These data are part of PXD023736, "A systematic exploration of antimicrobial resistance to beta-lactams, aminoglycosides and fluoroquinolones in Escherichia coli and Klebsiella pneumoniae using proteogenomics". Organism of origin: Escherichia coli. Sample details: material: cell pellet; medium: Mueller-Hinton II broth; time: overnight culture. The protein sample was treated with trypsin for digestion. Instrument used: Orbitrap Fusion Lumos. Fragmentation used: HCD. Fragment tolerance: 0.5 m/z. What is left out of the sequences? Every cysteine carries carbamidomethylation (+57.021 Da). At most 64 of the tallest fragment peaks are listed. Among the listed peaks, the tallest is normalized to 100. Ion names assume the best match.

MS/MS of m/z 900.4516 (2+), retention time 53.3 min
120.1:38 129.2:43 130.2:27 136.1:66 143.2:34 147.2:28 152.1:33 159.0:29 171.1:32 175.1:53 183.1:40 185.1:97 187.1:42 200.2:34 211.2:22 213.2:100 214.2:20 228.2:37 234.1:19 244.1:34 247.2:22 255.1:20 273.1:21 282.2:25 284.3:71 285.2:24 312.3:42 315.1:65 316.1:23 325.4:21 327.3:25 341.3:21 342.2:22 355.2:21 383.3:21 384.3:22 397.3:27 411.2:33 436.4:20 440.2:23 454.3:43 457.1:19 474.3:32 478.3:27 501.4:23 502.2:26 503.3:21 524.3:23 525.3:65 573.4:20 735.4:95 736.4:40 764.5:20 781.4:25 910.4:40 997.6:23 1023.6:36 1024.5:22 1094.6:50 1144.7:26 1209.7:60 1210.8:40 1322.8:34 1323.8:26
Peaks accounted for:
  175.1 y1 +R
  312.3 y2 +H
  411.2 y3 +V
  524.3 y4 +I
  781.4 y6 +QE
  910.4 y7 +E
  1023.6 y8 +L
  1094.6 y9 +A
  1209.7 y10 +D
  1322.8 y11 +L
  187.1 b2 +AD
  315.1 b3 +Q
  478.3 b4 +Y
  764.5 y6-NH3
  573.4 b5-H2O
  159.0 a2
  136.1 Imm-Y
  1024.5 y8 isotope
  1210.8 y10 isotope
  1323.8 y11 isotope
Suggested sequence: ADQYLDALEQEIVHR
Estimated confidence: confident
Next best: none
Mods: none
Formula: C78H122N22O27
Monoisotopic mass: 1798.8850 Da
Bonds covered: 12 of 14
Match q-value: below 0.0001
Source protein: Oxygen-independent coproporphyrinogen III oxidase (hemN, P32131)
Protein's organism: Escherichia coli
Order taken from the database: A1-D2, Q10-E11